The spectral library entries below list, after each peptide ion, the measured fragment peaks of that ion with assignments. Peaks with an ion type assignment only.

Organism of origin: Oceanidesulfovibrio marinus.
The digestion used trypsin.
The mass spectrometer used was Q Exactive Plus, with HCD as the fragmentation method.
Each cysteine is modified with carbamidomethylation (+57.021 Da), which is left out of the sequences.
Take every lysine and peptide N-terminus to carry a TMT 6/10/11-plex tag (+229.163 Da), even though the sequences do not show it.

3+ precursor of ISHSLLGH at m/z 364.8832
110.071 ... 100 "immonium H"
156.077 ... 48 "y1"
173.128 ... 5 "int(SL-CO)"
195.087 ... 5 "y2-H2O"
201.123 ... 3 "int(SL)"
213.098 ... 32 "y2"
225.098 ... 3 "int(SH)"
230.170 ... 17 "tag ion"
275.171 ... 3 "b3-H2O++"
284.176 ... 13 "b3++"
315.258 ... 5 "a1"
318.686 ... 11 "b4-H2O++"
326.182 ... 11 "y3"
327.692 ... 17 "b4++"
343.253 ... 15 "b1"
358.879 ... 15 "precursor-H2O+++"
366.692 ... 1 "y7-H2O++"
375.228 ... 8 "b5-H2O++"
402.290 ... 3 "a2"
412.274 ... 6 "b2-H2O"
430.285 ... 28 "b2"
439.265 ... 3 "y4"
460.280 ... 1 "b7-H2O++"
508.288 ... 1 "y5-H2O"
526.298 ... 6 "y5"
567.346 ... 2 "b3"
654.378 ... 2 "b4"
Assignment confidence: 0.99

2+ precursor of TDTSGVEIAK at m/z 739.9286
230.170 ... 95 "tag ion"
303.223 ... 7 "a1"
331.218 ... 36 "b1"
376.276 ... 58 "y1"
446.245 ... 100 "b2"
447.313 ... 50 "y2"
547.293 ... 19 "b3"
560.397 ... 39 "y3"
634.324 ... 16 "b4"
689.440 ... 26 "y4"
691.347 ... 18 "b5"
730.925 ... 67 "precursor-H2O++"
762.421 ... 8 "a6"
788.511 ... 7 "y5"
790.413 ... 25 "b6"
845.529 ... 18 "y6"
919.455 ... 37 "b7"
932.562 ... 17 "y7"
1032.539 ... 23 "b8"
1033.616 ... 48 "y8"
1103.579 ... 20 "b9"
1148.637 ... 16 "y9"
Assignment confidence: 0.99

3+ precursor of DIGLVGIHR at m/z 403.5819
110.071 ... 13 "immonium H"
112.087 ... 1 "immonium R-NH3"
143.118 ... 7 "int(IG-CO)"
156.592 ... 7 "y2++"
157.108 ... 2 "y1-H2O"
158.092 ... 3 "y1-NH3"
171.112 ... 2 "int(IG)"
175.119 ... 32 "y1"
213.135 ... 4 "y3++"
230.170 ... 5 "tag ion"
241.645 ... 13 "y4++"
251.150 ... 1 "int(IH)"
291.179 ... 11 "y5++"
294.167 ... 2 "y2-H2O"
295.151 ... 8 "y2-NH3"
308.171 ... 4 "int(GIH)"
312.177 ... 22 "y2"
345.197 ... 12 "b1"
425.261 ... 10 "y3"
430.286 ... 4 "a2"
458.281 ... 12 "b2"
465.256 ... 6 "y4-NH3"
482.283 ... 100 "y4"
487.307 ... 2 "a3"
515.302 ... 96 "b3"
564.325 ... 1 "y5-NH3"
581.351 ... 27 "y5"
600.392 ... 25 "a4"
628.386 ... 66 "b4"
694.434 ... 1 "y6"
727.456 ... 3 "b5"
784.476 ... 6 "b6"
Assignment confidence: 0.99